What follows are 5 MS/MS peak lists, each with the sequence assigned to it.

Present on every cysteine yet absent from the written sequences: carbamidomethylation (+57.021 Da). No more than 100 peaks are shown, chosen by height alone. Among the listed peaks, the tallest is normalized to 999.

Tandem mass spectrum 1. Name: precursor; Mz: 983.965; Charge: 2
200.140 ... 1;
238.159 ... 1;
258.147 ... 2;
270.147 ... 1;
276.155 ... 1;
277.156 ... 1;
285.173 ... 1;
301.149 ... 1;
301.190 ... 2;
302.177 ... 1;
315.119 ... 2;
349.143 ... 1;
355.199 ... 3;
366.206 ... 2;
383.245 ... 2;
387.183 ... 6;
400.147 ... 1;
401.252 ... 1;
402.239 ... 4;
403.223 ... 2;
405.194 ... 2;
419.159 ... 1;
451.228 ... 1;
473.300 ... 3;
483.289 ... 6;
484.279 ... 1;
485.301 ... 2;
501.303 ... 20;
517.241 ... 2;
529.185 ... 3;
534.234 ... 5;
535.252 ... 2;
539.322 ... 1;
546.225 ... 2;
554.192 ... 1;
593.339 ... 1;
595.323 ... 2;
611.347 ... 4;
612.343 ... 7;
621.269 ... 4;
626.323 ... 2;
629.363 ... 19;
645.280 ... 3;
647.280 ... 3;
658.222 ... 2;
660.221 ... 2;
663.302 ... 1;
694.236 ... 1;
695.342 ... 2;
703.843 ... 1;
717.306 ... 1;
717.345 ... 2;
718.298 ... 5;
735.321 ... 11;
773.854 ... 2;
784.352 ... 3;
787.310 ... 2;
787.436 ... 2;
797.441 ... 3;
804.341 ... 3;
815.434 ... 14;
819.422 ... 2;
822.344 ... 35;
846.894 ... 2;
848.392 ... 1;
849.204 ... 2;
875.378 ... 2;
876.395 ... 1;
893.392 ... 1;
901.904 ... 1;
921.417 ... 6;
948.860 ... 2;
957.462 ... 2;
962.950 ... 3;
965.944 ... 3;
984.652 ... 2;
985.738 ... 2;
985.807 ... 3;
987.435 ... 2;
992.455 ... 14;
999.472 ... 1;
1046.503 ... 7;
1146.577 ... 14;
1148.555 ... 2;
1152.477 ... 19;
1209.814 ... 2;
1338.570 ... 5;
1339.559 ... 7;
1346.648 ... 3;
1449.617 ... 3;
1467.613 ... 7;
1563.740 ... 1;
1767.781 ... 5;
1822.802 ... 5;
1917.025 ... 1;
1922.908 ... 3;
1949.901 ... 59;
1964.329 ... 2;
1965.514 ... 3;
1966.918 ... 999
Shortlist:
1. KATTVQWCAVSNSEEEK, probability 90%
Theoretical neutral mass: 1965.9102 Da; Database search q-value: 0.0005; Organism: Mus musculus
Interpreted peaks:
- 276.155: y2
- 405.194: y3
- 534.234: y4
- 621.269: y5
- 735.321: y6
- 822.344: y7
- 921.417: y8
- 992.455: y9
- 1152.477: y10
- 1338.570: y11
- 1767.781: y15
- 200.140: b2
- 301.190: b3
- 402.239: b4
- 501.303: b5
- 629.363: b6
- 815.434: b7
- 1046.503: b9
- 1346.648: b12
- 717.345: b13++
- 258.147: y2-H2O
- 387.183: y3-H2O
- 717.306: y6-H2O
- 718.298: y6-NH3
- 804.341: y7-H2O
- 1449.617: y12-NH3
- 875.378: y15-H2O++
- 483.289: b5-H2O
- 484.279: b5-NH3
- 611.347: b6-H2O
- 612.343: b6-NH3
- 797.441: b7-H2O
- 957.462: b8-H2O
- 901.904: b16-H2O++
- 1966.918: p

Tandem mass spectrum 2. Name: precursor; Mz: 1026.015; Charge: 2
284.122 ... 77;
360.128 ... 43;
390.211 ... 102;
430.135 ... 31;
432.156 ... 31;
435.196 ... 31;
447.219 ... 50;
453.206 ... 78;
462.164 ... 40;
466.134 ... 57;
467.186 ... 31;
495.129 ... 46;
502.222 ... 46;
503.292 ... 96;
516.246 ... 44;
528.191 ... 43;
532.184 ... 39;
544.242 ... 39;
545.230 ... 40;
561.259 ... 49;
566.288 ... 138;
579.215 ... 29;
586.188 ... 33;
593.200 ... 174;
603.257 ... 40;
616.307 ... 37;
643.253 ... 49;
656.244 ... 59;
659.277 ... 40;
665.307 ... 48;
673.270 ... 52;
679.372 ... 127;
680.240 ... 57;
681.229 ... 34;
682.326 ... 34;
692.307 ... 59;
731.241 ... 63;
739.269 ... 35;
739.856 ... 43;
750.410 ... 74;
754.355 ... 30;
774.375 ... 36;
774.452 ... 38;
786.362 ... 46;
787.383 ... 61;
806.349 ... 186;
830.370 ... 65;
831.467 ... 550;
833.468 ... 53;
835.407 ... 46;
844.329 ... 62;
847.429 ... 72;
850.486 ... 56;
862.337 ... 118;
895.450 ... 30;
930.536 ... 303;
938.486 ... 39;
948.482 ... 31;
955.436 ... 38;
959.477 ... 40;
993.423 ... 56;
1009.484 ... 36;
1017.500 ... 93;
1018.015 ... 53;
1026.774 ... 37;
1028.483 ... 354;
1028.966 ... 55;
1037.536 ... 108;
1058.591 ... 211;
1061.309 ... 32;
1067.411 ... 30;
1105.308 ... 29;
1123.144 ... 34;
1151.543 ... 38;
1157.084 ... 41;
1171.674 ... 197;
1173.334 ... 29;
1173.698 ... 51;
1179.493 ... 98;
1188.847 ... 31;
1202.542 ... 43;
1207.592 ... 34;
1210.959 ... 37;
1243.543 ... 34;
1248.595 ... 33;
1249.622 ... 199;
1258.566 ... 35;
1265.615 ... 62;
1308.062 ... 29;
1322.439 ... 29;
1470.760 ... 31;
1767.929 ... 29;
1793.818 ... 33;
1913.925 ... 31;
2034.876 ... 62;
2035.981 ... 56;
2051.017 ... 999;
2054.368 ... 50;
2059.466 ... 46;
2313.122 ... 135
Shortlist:
1. W(+31.99)DCVSSILQVGGTIIGSAR, probability 85%
2. other, probability 15%
Theoretical neutral mass: 2050.0153 Da; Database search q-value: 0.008; Organism: Mus musculus
Interpreted peaks:
- 390.211: y4
- 503.292: y5
- 774.452: y8
- 831.467: y9
- 930.536: y10
- 1058.591: y11
- 1171.674: y12
- 593.200: b4
- 680.240: b5
- 993.423: b8
- 862.337: b7-H2O
- 1202.542: b10-H2O
- 466.134: a3
- 1017.500: p-NH3++
- 2051.017: p
- 462.164: int. DCVS

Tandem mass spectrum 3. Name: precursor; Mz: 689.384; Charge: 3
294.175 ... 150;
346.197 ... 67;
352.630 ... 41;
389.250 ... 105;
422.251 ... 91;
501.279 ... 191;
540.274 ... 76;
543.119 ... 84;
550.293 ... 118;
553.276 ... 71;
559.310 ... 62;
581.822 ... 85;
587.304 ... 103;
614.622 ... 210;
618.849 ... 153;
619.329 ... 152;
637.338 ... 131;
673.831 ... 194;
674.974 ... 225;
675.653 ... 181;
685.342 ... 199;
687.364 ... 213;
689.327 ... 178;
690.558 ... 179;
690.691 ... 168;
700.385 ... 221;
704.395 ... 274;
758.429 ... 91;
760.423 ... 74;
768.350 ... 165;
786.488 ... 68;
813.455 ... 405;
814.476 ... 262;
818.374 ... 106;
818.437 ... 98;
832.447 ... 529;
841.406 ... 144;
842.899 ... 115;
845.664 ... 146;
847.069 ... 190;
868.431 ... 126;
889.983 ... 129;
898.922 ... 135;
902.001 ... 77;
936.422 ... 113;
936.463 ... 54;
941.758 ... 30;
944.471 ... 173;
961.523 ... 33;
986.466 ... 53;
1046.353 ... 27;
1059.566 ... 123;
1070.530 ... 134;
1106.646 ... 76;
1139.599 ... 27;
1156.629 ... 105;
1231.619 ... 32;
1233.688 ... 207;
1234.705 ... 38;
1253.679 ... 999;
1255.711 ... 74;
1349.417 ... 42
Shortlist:
1. AIHQHLLPPVQQSLN(+0.98)TLR, probability 95%
Theoretical neutral mass: 2065.1433 Da; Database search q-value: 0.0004; Organism: Mus musculus
Interpreted peaks:
- 389.250: y3
- 704.395: y6
- 832.447: y7
- 1059.566: y9
- 1156.629: y10
- 1253.679: y11
- 587.304: b5
- 700.385: b6
- 1106.646: b10
- 889.983: b16++
- 687.364: y6-NH3
- 1139.599: y10-NH3
- 559.310: a5
- 540.274: int. PVQQS
- 550.293: int. PPVQQ

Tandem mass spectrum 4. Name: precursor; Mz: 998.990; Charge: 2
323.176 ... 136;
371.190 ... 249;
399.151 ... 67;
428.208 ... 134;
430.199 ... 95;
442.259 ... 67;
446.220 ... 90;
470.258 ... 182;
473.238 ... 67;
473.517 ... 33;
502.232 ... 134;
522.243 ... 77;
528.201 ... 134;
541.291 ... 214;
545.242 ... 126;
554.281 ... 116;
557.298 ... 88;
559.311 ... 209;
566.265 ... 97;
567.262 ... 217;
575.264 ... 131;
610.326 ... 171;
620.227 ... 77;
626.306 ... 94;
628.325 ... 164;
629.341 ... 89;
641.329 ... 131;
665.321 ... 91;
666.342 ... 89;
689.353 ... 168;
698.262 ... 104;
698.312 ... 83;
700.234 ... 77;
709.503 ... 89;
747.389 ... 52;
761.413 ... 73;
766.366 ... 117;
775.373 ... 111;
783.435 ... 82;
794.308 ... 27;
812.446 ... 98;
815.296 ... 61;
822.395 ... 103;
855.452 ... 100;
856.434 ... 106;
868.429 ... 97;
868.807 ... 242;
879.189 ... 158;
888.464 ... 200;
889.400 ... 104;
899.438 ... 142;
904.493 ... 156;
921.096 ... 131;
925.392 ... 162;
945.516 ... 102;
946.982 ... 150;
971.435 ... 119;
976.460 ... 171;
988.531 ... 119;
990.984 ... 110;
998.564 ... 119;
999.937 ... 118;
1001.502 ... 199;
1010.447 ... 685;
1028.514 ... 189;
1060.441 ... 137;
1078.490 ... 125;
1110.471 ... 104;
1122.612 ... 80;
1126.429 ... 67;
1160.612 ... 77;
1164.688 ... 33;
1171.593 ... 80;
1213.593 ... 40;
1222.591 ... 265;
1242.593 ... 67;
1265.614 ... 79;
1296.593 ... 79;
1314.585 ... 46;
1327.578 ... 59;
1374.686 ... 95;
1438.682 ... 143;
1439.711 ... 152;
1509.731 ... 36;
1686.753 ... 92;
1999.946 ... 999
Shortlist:
1. SLSTVASELVN(+0.98)ETVTACSK, probability 90%
Theoretical neutral mass: 1995.9671 Da; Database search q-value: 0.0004; Organism: Mus musculus
Interpreted peaks:
- 566.265: y5
- 665.321: y6
- 766.366: y7
- 1010.447: y9
- 1222.591: y11
- 1438.682: y13
- 1509.731: y14
- 559.311: b6
- 775.373: b8
- 888.464: b9
- 371.190: b4-H2O
- 470.258: b5-H2O
- 541.291: b6-H2O
- 628.325: b7-H2O
- 1213.593: b12-H2O
- 747.389: a8

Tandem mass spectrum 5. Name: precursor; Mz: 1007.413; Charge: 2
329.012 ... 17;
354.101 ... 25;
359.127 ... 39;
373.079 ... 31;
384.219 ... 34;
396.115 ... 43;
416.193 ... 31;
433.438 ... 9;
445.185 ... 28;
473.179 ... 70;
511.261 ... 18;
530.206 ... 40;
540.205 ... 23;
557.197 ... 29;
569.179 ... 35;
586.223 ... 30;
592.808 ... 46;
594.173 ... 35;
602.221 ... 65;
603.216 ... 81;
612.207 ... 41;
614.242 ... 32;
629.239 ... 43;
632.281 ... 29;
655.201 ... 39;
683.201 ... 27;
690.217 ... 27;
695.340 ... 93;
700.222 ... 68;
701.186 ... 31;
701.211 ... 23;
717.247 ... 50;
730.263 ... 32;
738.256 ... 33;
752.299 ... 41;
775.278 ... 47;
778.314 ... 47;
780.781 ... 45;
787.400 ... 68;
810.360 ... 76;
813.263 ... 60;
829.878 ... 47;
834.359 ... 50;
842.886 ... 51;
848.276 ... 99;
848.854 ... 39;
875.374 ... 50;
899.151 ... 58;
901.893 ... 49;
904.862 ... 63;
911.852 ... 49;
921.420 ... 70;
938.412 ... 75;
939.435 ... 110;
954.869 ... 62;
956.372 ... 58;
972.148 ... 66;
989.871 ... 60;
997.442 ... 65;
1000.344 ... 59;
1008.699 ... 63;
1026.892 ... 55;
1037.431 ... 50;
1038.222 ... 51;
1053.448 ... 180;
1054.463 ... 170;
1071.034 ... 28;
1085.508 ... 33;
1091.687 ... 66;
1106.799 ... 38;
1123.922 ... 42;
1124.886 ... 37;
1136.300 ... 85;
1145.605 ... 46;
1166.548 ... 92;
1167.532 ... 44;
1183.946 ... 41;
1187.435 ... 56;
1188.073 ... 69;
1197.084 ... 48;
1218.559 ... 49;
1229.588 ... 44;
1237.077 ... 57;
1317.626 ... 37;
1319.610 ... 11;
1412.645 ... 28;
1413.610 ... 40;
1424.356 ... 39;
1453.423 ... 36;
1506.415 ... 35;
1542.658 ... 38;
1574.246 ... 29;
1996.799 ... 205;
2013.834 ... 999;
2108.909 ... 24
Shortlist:
1. WN(+0.98)GNEDMIDQDDLYER, probability 85%
2. WNGN(+0.98)EDMIDQDDLYER, probability 10%
These differ only in where the modification sits.
Theoretical neutral mass: 2012.8058 Da; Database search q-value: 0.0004; Organism: Mus musculus
Interpreted peaks (best match):
- 695.340: y5
- 810.360: y6
- 938.412: y7
- 1053.448: y8
- 1166.548: y9
- 473.179: b4
- 602.221: b5
- 717.247: b6
- 848.276: b7
- 700.222: b6-NH3
- 1187.435: b10-NH3
- 445.185: a4

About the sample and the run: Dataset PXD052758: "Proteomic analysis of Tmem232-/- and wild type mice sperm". Taxon: Mus musculus. The sample was digested using trypsin. The measurements were made on timsTOF Pro. Processing: isotope clusters collapsed and converted to charge 1; other peaks left as measured.